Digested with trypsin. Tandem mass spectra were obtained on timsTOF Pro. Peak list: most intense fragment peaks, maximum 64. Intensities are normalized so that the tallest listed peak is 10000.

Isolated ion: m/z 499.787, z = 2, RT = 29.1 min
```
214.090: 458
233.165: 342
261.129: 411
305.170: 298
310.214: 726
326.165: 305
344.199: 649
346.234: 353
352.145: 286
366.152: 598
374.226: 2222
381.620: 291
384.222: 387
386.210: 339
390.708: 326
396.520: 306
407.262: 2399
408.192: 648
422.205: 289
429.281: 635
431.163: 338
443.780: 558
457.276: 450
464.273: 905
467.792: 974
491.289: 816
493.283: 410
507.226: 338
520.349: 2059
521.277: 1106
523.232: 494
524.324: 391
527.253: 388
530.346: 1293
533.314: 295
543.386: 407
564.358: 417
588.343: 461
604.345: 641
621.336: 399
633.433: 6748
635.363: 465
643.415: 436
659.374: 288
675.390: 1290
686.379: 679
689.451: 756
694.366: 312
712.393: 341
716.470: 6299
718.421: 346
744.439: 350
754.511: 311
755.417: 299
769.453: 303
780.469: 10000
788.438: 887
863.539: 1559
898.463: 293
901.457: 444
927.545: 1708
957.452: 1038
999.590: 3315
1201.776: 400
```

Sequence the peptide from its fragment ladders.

Precursor m/z 499.787, charge 2+, neutral mass 997.559 Da.

y series from the C-terminal end, starting value H2O + H+ (19.018):
y 407.262: +388.244 = an unresolved gap
y 520.349: +113.087 = L/I
y 633.433: +113.084 = L/I
y 780.469: +147.036 = M(+15.99)
y 927.545: +147.076 = F
Beyond the last y ion, up to the whole peptide (MH+): 71.02 = A

So far the sequence reads AFM[Oxidation]LL[388.244 Da], with masses in place of the unread parts. I and L are not distinguished.

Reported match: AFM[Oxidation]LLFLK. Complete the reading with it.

FLK weighs 388.247, for the gap of 388.244.
Whole peptide: calculated 997.567 Da, measured 997.559.

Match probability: 90%
Matched peaks: b3 at 366.152; y3 at 407.262; FM[Oxidation]L internal at 408.192; y7^2+ at 464.273; parent-CH4SO^2+ at 467.792; y4 at 520.349; FM[Oxidation]LL internal at 521.277; y5 at 633.433; b6-CH4SO at 675.390; y6-CH4SO at 716.470; y6 at 780.469; y7-CH4SO at 863.539; y7 at 927.545